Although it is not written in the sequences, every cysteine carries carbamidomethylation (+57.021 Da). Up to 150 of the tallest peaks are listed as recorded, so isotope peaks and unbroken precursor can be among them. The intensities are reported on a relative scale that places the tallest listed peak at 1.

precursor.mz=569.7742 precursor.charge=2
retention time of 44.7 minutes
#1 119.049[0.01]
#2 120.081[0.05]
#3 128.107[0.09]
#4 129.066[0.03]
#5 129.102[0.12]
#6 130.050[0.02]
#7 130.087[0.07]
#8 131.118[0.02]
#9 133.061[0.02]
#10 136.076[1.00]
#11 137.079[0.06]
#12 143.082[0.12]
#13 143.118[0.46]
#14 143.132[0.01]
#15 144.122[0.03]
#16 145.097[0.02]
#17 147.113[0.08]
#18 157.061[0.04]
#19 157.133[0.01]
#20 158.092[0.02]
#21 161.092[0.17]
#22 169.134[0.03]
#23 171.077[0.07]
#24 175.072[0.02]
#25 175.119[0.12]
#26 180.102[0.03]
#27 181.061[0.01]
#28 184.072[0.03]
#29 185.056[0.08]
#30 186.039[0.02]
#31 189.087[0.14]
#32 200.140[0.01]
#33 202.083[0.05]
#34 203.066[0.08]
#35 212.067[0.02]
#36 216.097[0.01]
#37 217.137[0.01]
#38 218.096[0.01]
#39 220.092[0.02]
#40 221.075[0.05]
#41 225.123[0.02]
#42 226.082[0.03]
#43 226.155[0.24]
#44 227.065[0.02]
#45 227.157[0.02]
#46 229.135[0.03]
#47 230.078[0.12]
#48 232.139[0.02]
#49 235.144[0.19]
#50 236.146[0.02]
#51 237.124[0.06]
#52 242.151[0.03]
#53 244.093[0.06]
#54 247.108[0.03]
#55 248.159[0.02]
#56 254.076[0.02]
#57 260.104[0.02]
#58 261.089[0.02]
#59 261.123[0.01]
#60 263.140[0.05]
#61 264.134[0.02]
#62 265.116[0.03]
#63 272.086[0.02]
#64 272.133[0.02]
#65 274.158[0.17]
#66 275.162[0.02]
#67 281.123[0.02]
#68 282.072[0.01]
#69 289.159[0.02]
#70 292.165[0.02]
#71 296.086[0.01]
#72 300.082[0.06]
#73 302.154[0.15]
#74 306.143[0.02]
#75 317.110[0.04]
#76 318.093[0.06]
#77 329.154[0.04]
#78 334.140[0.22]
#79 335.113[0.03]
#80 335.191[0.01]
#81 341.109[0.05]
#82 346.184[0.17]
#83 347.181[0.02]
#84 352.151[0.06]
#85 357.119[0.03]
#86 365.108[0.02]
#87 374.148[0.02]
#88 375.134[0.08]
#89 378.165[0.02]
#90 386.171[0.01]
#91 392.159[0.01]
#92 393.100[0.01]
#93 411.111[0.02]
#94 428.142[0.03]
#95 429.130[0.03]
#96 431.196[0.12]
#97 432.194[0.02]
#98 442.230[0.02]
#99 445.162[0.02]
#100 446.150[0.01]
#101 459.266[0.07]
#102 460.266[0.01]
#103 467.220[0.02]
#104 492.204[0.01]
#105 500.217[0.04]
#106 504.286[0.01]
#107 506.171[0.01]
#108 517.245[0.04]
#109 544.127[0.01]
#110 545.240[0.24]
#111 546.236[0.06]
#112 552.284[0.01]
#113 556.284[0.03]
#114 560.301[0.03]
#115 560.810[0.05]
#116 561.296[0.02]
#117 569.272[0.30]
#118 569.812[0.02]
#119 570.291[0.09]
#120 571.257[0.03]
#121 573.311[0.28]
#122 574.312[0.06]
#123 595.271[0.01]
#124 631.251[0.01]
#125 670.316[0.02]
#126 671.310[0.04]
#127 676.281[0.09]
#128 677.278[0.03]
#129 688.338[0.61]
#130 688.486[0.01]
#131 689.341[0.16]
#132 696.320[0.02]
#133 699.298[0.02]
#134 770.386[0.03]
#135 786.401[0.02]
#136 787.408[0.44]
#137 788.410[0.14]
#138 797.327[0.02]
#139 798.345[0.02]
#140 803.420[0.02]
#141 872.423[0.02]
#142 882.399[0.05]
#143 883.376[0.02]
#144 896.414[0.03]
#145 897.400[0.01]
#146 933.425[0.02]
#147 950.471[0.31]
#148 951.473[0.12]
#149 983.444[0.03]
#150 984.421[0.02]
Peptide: STYVDNIGNR (good)
Modifications: none
Calculated monoisotopic mass: 1137.5415 Da
Intensity explained: 51%
Bond coverage: 8 of 9
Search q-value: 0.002
Neutral mass: 1137.534 Da
Order not fixed by the main ion series: S1-T2
Interpreted peaks:
Y immonium	136.08
Y immonium isotope	137.08
y1-NH3	158.09
a2	161.09
b2-H2O	171.08
y1	175.12
b2	189.09
int DN-CO	202.08
int DN	230.08
int YV-CO	235.14
int YV-CO isotope	236.15
int TY-CO	237.12
int TY-H2O	247.11
int YV	263.14
int TY	265.12
y2-NH3	272.13
y2	289.16
y3-NH3	329.15
b3-H2O	334.14
y3	346.18
b3	352.15
int YVD	378.17
int VDNI	442.23
y4	459.27
y4 isotope	460.27
y5-NH3	556.28
y5	573.31
y5 isotope	574.31
y6-NH3	671.31
y6	688.34
y6 isotope	689.34
y7-NH3	770.39
y7	787.41
y7 isotope	788.41
y8	950.47
y8 isotope	951.47

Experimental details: The biological material was derived from Bombyx mori. Conditions of this sample: material: whole animal; time: egg, freshly laid (white); stage: egg. Peptides were produced with trypsin as the protease. The measurements used Orbitrap Exploris 480 as the mass spectrometer and HCD for fragmentation.